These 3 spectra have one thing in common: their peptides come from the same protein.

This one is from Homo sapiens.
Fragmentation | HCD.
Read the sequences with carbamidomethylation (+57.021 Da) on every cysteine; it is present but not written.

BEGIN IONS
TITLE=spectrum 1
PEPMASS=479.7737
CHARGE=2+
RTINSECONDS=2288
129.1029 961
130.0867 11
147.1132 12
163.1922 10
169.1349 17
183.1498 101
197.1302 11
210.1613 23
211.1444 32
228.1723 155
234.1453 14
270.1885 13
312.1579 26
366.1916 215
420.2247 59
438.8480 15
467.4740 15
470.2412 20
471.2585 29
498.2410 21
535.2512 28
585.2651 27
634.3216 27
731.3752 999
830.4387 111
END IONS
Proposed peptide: KVPVDWSK
Reliability: confident, 99%
Lower-ranked matches: n/a
Identified fragments: 129.10 y1-18, 130.09 y1-17, 147.11 y1, 169.13 int. VP-28, 197.13 int. VP, 210.16 b2-18, 211.14 b2-17, 228.17 b2, 234.15 y2, 312.16 int. PVD, 366.19 y6(2+), 420.22 y3, 471.26 p-17(2+), 535.25 y4, 585.27 int. PVDWS, 634.32 y5, 731.38 y6, 830.44 y7

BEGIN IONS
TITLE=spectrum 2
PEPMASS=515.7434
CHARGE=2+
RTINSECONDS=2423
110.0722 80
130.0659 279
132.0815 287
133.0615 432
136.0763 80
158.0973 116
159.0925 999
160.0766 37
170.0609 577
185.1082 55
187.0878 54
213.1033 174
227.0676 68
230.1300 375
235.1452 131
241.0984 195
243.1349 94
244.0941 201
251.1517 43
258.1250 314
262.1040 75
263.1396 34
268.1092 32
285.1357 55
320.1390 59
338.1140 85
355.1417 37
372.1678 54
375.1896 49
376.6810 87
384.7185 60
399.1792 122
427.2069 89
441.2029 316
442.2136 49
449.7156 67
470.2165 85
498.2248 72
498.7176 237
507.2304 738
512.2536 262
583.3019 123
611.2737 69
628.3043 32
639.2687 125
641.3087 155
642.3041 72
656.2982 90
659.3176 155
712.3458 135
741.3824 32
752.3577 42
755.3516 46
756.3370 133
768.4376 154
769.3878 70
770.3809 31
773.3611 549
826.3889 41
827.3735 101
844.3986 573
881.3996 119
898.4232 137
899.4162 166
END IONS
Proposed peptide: WANFHLEN
Reliability: confident, 99%
Lower-ranked matches: n/a
Identified fragments: 110.07 imm. H, 133.06 y1, 159.09 imm. W, 230.13 a2, 243.13 int. LE, 244.09 y2-18, 251.15 int. HL, 258.13 b2, 262.10 y2, 285.14 int. FH, 320.14 b5-17(2+), 355.14 b3-17, 372.17 b3, 375.19 y3, 376.68 b6-17(2+), 399.18 int. NFH, 441.20 b7-17(2+), 449.72 b7(2+), 470.22 int. ANFH, 507.23 p-17(2+), 512.25 y4, 628.30 a5, 639.27 b5-17, 641.31 y5-18, 656.30 b5, 659.32 y5, 741.38 a6, 752.36 b6-17, 755.35 y6-18, 756.34 y6-17, 769.39 b6, 773.36 y6, 826.39 y7-18, 827.37 y7-17, 844.40 y7, 881.40 b7-17, 898.42 b7

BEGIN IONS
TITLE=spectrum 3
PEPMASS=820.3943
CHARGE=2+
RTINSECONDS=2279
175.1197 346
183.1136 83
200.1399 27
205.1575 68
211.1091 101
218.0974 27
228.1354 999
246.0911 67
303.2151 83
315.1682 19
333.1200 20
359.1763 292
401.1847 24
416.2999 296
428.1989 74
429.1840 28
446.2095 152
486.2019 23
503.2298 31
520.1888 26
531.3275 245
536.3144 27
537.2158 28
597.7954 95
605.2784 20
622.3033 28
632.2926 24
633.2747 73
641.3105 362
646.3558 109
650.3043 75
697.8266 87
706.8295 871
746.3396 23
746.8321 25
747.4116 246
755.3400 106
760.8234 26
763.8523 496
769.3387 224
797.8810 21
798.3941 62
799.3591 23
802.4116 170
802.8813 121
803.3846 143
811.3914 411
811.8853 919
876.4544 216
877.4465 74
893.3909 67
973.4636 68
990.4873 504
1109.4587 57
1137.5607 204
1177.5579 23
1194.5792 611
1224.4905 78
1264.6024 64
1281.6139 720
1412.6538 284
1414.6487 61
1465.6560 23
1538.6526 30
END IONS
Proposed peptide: INMSGFNETDDLKR
Reliability: confident, 99%
Lower-ranked matches: n/a
Identified fragments: 175.12 y1, 200.14 a2, 211.11 b2-17, 218.10 int. NM-28, 228.14 b2, 246.09 int. NM, 303.22 y2, 359.18 b3, 416.30 y3, 428.20 b4-18, 429.18 b4-17, 446.21 b4, 486.20 b5-17, 503.23 b5, 531.33 y4, 597.80 y10(2+), 622.30 a6, 632.29 b6-18, 633.27 b6-17, 641.31 y11(2+), 646.36 y5, 650.30 b6, 697.83 y12-18(2+), 706.83 y12(2+), 746.34 b7-18, 755.34 y13-17(2+), 763.85 y13(2+), 811.39 p-18(2+), 811.89 p-17(2+), 876.45 y7, 893.39 b8, 973.46 y8-17, 990.49 y8, 1109.46 b10, 1137.56 y9, 1177.56 y10-17, 1194.58 y10, 1224.49 b11, 1281.61 y11, 1412.65 y12

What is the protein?
Plastin-3 (PLS3, P13797).

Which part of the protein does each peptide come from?
WANFHLEN (276-283), INMSGFNETDDLKR (323-336), KVPVDWSK (437-444).

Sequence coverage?
That is 30 of 630 residues, so 5%.